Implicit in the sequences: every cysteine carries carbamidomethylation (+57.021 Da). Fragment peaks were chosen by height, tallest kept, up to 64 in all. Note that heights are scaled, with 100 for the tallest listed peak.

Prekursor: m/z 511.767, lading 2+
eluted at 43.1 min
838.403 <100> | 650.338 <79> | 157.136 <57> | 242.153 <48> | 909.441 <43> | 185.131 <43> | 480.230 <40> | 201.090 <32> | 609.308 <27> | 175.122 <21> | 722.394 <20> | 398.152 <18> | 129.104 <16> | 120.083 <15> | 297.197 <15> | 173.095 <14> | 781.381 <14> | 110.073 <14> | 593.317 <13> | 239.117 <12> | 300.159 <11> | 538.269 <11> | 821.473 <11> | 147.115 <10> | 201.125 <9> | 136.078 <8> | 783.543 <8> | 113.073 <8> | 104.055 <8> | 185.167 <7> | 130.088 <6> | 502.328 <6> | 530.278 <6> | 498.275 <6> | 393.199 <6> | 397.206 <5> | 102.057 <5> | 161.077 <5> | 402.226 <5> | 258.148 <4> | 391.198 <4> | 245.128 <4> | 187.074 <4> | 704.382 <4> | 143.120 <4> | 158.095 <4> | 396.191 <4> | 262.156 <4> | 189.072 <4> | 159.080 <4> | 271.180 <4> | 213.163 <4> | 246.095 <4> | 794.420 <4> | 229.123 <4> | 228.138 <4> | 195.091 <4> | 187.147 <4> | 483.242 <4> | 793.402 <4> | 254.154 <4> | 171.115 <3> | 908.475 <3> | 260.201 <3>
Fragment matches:
175.122 → y1
262.156 → y2
393.199 → y3
480.230 → y4
593.317 → y5
650.338 → y6
781.381 → y7
391.198 → y7^2
838.403 → y8
909.441 → y9
185.131 → b2
242.153 → b3
158.095 → y1-NH3
245.128 → y2-NH3
157.136 → a2
143.120 → internal GI-CO
161.077 → internal GM-CO
171.115 → internal GI
189.072 → internal GM
201.125 → internal IS
246.095 → internal GMG
258.148 → internal GIS
104.055 → M immonium
Proposed sequence: LAGMGISMSR
ID confidence: 0.99
Other contenders: n/a
Modifications: none; Molecular formula: C41H75N13O13S2; Share of listed intensity explained: 59%; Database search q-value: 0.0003; Protein match: GTPase HflX (hflX, A0A2X0R3B1); Protein positions: 130-139; Protein's organism: Brochothrix thermosphacta; Observed mass: 1021.519 Da; Stretches of unproven order: none

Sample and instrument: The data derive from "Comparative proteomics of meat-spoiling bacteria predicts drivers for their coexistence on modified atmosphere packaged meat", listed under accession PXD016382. Recorded for this sample: material: bacterial cells; medium: meat simulation medium; time: exponential growth phase. The peptides come from proteins digested with trypsin. Fragmentation by HCD; spectra measured on Q Exactive HF-X.